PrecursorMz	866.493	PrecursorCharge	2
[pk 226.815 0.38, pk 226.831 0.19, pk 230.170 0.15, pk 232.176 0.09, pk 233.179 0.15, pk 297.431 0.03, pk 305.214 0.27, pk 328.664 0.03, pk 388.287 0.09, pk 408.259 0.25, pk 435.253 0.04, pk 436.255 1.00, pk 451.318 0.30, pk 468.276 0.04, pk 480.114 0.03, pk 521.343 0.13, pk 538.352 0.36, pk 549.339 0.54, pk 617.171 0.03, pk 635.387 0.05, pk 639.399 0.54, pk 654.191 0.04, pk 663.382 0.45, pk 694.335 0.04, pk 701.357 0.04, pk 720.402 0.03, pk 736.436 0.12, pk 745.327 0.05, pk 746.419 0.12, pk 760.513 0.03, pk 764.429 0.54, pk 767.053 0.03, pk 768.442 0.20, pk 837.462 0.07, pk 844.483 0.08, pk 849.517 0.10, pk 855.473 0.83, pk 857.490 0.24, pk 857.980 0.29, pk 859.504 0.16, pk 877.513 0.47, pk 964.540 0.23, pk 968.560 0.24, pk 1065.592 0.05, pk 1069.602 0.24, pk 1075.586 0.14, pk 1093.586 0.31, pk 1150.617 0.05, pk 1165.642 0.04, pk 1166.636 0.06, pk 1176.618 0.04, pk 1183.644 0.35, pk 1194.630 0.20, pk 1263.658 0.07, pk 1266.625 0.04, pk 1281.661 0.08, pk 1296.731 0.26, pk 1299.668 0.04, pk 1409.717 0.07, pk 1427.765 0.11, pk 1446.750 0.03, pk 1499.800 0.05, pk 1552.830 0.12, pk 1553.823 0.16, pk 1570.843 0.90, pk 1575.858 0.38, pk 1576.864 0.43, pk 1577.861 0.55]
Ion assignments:
- 436.255: b1
- 855.473: y5
- 639.399: y3
- 549.339: b2
- 764.429: b4
- 877.513: b5
- 663.382: b3
- 538.352: y2
- 1183.644: y8
- 1093.586: b7
- 451.318: y1
- 857.980: parent-NH3++
- 305.214: whole tag
- 1296.731: y9
- 408.259: a1
- 857.490: parent-H2O++
- 968.560: y6
- 1069.602: y7
- 964.540: b6
- 768.442: y4
- 1194.630: b8
- 859.504: b5-H2O
- 1075.586: b7-H2O
- 521.343: a2
- 746.419: b4-H2O
- 736.436: a4
- 849.517: a5
- 1281.661: b9
- 837.462: y5-H2O
- 1263.658: b9-H2O
- 1166.636: a8
- 1065.592: a7
- 635.387: a3
- 1176.618: b8-H2O
- 1165.642: y8-H2O
Peptide matches:
  (tmtpro)-MINTISETSK(tmtpro) (0.99)
Modifications: a TMTpro tag on the N-terminus and a TMTpro tag on K10
Theoretical neutral mass: 1730.9734 Da
Share of listed intensity explained: 67%
Cleavages seen: 9 of 9
Species: Bdellovibrio bacteriovorus
Cleavage: one end was not made by the enzyme
Residues whose order the peaks leave open: none

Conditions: Digested with trypsin. Instrument: Orbitrap Fusion Lumos.